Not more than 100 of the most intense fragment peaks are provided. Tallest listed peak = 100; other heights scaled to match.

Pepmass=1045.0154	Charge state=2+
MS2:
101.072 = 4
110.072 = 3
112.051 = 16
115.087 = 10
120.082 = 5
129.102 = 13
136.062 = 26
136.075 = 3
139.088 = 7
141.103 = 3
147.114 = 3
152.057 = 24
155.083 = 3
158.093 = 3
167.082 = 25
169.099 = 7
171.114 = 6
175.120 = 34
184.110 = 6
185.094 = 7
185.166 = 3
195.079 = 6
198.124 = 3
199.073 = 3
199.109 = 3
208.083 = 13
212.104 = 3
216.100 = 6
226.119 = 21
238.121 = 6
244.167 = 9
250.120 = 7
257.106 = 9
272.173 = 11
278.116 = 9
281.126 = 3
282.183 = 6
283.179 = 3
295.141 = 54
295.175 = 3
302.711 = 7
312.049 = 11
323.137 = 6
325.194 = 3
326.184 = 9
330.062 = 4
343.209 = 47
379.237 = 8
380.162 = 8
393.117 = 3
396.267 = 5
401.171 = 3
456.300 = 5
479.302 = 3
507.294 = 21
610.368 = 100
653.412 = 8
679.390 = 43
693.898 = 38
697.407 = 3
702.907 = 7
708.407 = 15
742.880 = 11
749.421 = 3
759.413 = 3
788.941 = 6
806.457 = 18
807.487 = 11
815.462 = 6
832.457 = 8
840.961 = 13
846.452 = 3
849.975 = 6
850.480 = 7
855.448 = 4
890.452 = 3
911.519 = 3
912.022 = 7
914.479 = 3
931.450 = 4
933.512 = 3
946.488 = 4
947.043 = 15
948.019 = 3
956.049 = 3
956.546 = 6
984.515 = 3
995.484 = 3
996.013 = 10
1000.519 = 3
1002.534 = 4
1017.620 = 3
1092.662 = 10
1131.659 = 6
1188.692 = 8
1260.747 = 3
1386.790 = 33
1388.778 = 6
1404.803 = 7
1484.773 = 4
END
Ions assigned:
175.12,y1 +R
343.21,y3 +PA
456.30,y4 +L
610.37,y6 +PG
1484.77,y15
742.88,y15²⁺
855.45,y17²⁺ +PQ
995.48,y19²⁺ +IS(ph)
380.16,b3 +VIS(ph)
158.09,y1-NH3
326.18,y3-NH3
679.39,y7-H3PO4
807.49,y8-H3PO4
1000.52,y9-H2O
1017.62,y10-H3PO4
1131.66,y12-H3PO4
1188.69,y13-H3PO4
1386.79,y15-H3PO4
693.90,y15-H3PO4²⁺
806.46,y17-H3PO4²⁺
846.45,y17-H2O²⁺
946.49,y19-H3PO4²⁺
282.18,b3-H3PO4
379.24,b4-H3PO4
507.29,b5-H3PO4
185.17,a2
996.01,parent-H3PO4²⁺
141.10,internal PA-CO
155.08,internal GP
169.10,internal PA
171.11,internal GL
198.12,internal PQ-CO
199.11,internal PT
212.10,internal GGP
216.10,internal TGG
226.12,internal PQ
325.19,internal GGPL
393.12,internal S(ph)PQ
396.27,internal GPLK
101.07,imm(Q)
Interpretation: VIS(ph)PQPTGGGPLKS(ph)PGLPAR [confident, 99%]
Modifications: phosphorylation on S3 and phosphorylation on S14
Theoretical neutral mass: 2088.0170 Da
Mass error: -0.4 ppm
Cleavages seen: 7 of 19
Stretches of unproven order: I2-S3, P4-Q5, P6-S14, P15-G16, P18-A19

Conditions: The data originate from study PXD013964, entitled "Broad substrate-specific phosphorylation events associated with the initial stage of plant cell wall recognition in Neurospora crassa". The analysed material came from Neurospora crassa. Mass spectrometer: Q Exactive.